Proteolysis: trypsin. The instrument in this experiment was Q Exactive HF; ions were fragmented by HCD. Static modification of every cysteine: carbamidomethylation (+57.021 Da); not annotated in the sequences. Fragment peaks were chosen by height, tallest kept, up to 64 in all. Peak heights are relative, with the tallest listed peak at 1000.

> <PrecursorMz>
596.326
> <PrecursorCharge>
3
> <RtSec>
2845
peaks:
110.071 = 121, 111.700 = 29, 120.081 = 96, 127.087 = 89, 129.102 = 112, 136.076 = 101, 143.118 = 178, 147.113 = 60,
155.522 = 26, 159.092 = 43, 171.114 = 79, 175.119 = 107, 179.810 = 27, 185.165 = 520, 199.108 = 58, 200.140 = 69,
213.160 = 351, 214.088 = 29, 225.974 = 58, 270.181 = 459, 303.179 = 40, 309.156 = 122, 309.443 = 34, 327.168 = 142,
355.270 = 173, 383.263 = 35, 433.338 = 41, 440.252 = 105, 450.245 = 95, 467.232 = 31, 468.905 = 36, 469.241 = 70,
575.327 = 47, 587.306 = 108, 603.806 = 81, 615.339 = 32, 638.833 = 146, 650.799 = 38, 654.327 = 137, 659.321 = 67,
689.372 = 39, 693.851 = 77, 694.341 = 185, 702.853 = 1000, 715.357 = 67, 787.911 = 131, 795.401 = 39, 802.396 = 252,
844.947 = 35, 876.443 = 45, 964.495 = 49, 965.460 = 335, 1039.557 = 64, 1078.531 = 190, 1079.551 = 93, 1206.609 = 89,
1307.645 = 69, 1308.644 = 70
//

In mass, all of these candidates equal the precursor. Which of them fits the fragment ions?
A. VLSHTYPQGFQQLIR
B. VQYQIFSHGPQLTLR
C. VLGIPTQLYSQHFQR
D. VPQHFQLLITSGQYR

C, which is VLGIPTQLYSQHFQR. Matched b and y ion counts: 4 for A, 1 for B, 17 for C and 1 for D.

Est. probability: 0.99
Ion assignments:
110.07  imm(H)
120.08  imm(F)
136.08  imm(Y)
143.12  int(LG-CO)
171.11  int(LG)
175.12  y(1)
185.17  a(2)
199.11  int(PT)
213.16  b(2)
270.18  b(3)
303.18  y(2)
309.16  int(PTQ-H2O)
327.17  int(PTQ)
355.27  a(4)
383.26  b(4)
440.25  int(IPTQ)
450.25  y(3)
587.31  y(4)
603.81  y(9)++
654.33  y(10)++
693.85  y(11)-H2O++
694.34  y(11)-NH3++
702.85  y(11)++
715.36  y(5)
787.91  y(13)++
802.40  y(6)
965.46  y(7)
1078.53  y(8)
1206.61  y(9)
1307.65  y(10)
1308.64  y(10) M+1